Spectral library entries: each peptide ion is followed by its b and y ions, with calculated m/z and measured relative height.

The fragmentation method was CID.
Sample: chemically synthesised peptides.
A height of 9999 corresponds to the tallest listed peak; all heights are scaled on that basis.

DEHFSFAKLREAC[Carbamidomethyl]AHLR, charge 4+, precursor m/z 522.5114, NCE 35
166.1045 : 35 y4^3+
175.1190 : 749 y1
213.1346 : 455 y3^2+
243.1271 : 48 y6^3+
245.0768 : 617 b2
265.1057 : 27 b4^2+
286.1413 : 221 y7^3+
288.2030 : 979 y2
308.6217 : 51 b5^2+
321.4837 : 53 b8^3+
328.6685 : 284 y5^2+
338.1750 : 160 y8^3+
359.1784 : 358 b9^3+
364.1870 : 2605 y6^2+
382.1357 : 2230 b3
382.1559 : 2230 b6^2+
411.2121 : 197 b10^3+
418.5680 : 1483 y10^3+
425.2619 : 1719 y3
428.7083 : 238 y7^2+
442.2471 : 2199 y11^3+
454.2263 : 258 b11^3+
477.9054 : 726 b12^3+
481.7220 : 200 b8^2+
491.2699 : 3042 y12^3+
496.2990 : 5966 y4
506.7589 : 1739 y8^2+
520.2806 : 15 y13^3+
529.2042 : 463 b4
531.2489 : 209 b13^3+
554.9280 : 544 b14^3+
563.3009 : 9940 y9^2+
569.3033 : 9999 y14^3+
600.6143 : 1354 b15^3+
627.3484 : 5795 y10^2+
638.3090 : 896 b16^3+
656.3297 : 630 y5
662.8669 : 6659 y11^2+
680.8359 : 279 b11^2+
716.3544 : 142 b12^2+
727.3668 : 801 y6
736.4012 : 2132 y12^2+
763.3046 : 458 b6
779.9172 : 2863 y13^2+
796.3698 : 315 b13^2+
831.8883 : 668 b14^2+
834.3417 : 813 b7
853.4514 : 1461 y14^2+
856.4094 : 191 y7
900.4177 : 149 b15^2+
962.4366 : 37 b8
1075.5208 : 15 b9

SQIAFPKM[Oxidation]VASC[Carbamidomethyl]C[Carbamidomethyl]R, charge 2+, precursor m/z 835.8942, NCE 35
329.1819 : 926 b3
335.1496 : 161 y2
400.2191 : 1244 b4
450.1802 : 28 y7^2+
460.2390 : 105 b8^2+
495.1802 : 314 y3
509.7731 : 15 b9^2+
514.2277 : 345 y8^2+
545.2917 : 76 b10^2+
547.2875 : 1114 b5
562.7541 : 1698 y9^2+
582.2123 : 1050 y4
636.2883 : 1565 y10^2+
644.3402 : 99 b6
653.2494 : 1247 y5
668.8231 : 32 b12^2+
671.8069 : 1233 y11^2+
728.3489 : 1964 y12^2+
748.8384 : 126 b13^2+
752.3178 : 1083 y6
772.4352 : 963 b7
792.3782 : 654 y13^2+
899.3532 : 1065 y7
919.4706 : 170 b8
1018.5390 : 240 b9
1027.4481 : 454 y8
1089.5762 : 228 b10
1124.5010 : 9999 y9
1176.6082 : 111 b11
1271.5693 : 1909 y10
1336.6388 : 40 b12
1342.6064 : 796 y11
1455.6906 : 259 y12
1496.6694 : 95 b13

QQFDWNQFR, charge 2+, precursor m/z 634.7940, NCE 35
175.1190 : 11 y1
257.1244 : 548 b2
322.1874 : 6308 y2
404.1928 : 319 b3
433.2012 : 241 y6^2+
450.2459 : 3008 y3
506.7354 : 3269 y7^2+
519.2198 : 521 b4
564.2889 : 9999 y4
705.2991 : 318 b5
750.3682 : 5497 y5
819.3420 : 206 b6
865.3951 : 4873 y6
947.4006 : 260 b7
1012.4636 : 3503 y7
1094.4690 : 228 b8
1140.5221 : 125 y8